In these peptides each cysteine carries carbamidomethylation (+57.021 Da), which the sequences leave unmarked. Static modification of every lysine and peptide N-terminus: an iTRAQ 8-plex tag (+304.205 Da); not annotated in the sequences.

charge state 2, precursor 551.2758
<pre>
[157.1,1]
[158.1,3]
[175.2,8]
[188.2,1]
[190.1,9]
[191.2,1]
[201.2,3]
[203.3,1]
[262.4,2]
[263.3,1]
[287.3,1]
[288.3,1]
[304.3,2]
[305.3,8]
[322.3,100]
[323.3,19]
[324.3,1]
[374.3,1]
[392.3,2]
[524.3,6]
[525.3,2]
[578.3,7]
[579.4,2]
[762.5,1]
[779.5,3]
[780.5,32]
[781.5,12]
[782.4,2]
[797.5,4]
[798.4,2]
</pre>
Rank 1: SADSDFR (0.98)
Modifications: only the fixed ones; Monoisotopic mass: 1100.5405 Da; Error: -3.1 ppm; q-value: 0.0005; Source protein: E3 SUMO-protein ligase RanBP2 (Ranbp2, A0A8I5YC36); Precursor neutral mass: 1100.537 Da; Order taken from the database: A2-D3, S4-D5
Explained peaks:
- y1-NH3, 158.1
- y1, 175.2
- y2-NH3, 305.3
- y2, 322.3
- b1, 392.3
- y4, 524.3
- y4 13C, 525.3
- b3, 578.3
- b3 13C, 579.4
- b5, 780.5
- b5 13C, 781.5

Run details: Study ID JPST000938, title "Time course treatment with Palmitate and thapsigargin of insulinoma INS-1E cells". The sample was obtained from Rattus rattus. Enzyme used for proteolysis: trypsin. Recorded with CID fragmentation (instrument: LTQ Orbitrap Velos). Fragment m/z values are accurate only to about 0.5.